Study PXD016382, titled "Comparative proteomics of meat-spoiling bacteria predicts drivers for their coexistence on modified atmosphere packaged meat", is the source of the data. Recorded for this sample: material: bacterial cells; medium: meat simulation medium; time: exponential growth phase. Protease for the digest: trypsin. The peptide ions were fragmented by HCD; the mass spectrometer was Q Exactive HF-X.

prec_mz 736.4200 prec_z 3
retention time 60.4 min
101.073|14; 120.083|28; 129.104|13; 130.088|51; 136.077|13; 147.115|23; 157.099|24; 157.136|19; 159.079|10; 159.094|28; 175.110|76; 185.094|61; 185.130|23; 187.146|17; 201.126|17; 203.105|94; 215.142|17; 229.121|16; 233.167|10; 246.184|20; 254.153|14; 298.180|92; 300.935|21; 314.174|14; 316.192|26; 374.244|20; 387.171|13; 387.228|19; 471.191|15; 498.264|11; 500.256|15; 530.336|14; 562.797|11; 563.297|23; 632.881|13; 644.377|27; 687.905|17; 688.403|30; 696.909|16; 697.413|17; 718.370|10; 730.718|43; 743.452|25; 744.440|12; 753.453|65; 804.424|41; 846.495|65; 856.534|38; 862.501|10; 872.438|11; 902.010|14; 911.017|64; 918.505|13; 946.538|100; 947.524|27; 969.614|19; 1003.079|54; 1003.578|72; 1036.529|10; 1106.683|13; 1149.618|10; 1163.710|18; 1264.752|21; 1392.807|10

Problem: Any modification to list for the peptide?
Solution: Negative.

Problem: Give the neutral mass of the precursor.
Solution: 2206.238 Da [(m/z − 1.00728) × 3].

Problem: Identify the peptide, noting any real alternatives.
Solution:
1) TTLAEWLQTGHILVNGVQVK (prob. 0.99)

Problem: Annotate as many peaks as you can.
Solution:
| m/z | ion |
|---|---|
| 147.115 | y1 |
| 246.184 | y2 |
| 374.244 | y3 |
| 530.336 | y5 |
| 644.377 | y6 |
| 743.452 | y7 |
| 856.534 | y8 |
| 969.614 | y9 |
| 1106.683 | y10 |
| 1163.710 | y11 |
| 1264.752 | y12 |
| 632.881 | y12(2+) |
| 1392.807 | y13 |
| 696.909 | y13(2+) |
| 753.453 | y14(2+) |
| 846.495 | y15(2+) |
| 911.017 | y16(2+) |
| 946.538 | y17(2+) |
| 1003.079 | y18(2+) |
| 203.105 | b2 |
| 316.192 | b3 |
| 387.228 | b4 |
| 129.104 | y1-18 |
| 130.088 | y1-17 |
| 687.905 | y13-18(2+) |
| 688.403 | y13-17(2+) |
| 744.440 | y14-18(2+) |
| 902.010 | y16-18(2+) |
| 185.094 | b2-18 |
| 298.180 | b3-18 |
| 498.264 | b5-18 |
| 175.110 | a2 |
| 157.099 | internal GV |
| 157.136 | internal LA-28 |
| 159.079 | internal TG |
| 185.130 | internal LA |
| 187.146 | internal TL-28 |
| 215.142 | internal TL |
| 314.174 | internal LAE |
| 387.171 | internal AEW |
| 500.256 | internal LAEW |
| 101.073 | immonium Q |
| 159.094 | immonium W |
| 697.413 | y13(2+) iso1 |
| 1003.578 | y18(2+) iso1 |

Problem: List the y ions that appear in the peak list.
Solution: y1, y2, y3, y5, y6, y7, y8, y9, y10, y11, y12, y13, y14, y15, y16, y17 and y18.

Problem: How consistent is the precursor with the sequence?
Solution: The theoretical m/z is 736.4109, which gives an error of +12.3 ppm.

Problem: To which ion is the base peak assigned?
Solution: mz=946.538; ion=y17(2+); description=the last 17 residues (AEWLQTGHILVNGVQVK), charge 2+

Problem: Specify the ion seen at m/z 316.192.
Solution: The peak at m/z 316.192 is the ion b3, which here means the first 3 residues (TTL), charge 1+.